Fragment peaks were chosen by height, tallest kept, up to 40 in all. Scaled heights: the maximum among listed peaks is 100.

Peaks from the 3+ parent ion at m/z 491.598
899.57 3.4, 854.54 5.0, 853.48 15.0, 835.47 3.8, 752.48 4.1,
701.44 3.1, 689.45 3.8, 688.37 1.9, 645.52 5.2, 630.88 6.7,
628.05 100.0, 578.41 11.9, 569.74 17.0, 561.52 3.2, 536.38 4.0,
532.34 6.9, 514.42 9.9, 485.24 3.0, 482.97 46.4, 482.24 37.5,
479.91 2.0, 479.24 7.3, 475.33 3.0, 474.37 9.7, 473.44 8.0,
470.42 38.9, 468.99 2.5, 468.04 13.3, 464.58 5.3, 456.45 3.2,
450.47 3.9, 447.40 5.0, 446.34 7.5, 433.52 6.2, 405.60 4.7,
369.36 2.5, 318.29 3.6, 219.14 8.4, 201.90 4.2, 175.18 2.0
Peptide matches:
* AM(+15.99)VQKPLQDGLEK: 0.99
Formula: C63H109N17O21S; Calculated monoisotopic mass: 1471.7705 Da; Bonds covered: 6 of 12; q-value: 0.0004; Precursor neutral mass: 1471.772 Da; Stretches of unproven order: Q4-K5, P6-L7, D9-K13
Marked peaks: 628.05 = y11^2 | 569.74 = y10-H2O^2 or y10-NH3^2 | 468.04 = y12^3 | 578.41 = y10^2 | 514.42 = y9^2 or b9^2 | 219.14 = b2 | 450.47 = y8^2 | 689.45 = y6 | 318.29 = b3 | 899.57 = y8 | 561.52 = y5 | 701.44 = y12^2

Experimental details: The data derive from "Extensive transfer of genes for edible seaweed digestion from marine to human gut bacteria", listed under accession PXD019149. The specimen is from Bacteroides thetaiotaomicron. Bacteroides thetaiotaomicron strain 3731 was grown on seaweed-derived carrageenan or galactose as the sole carbon source, in triplicate. Soluble, secreted and membrane proteomes were enriched and analysed by LC-MS/MS to find proteins used in seaweed polysaccharide degradation. Experimental condition: strain: 3731. Protein digestion was performed with trypsin. Measured on LTQ Orbitrap Classic (CID). Fragment masses are of low resolution, good to about 0.5 m/z.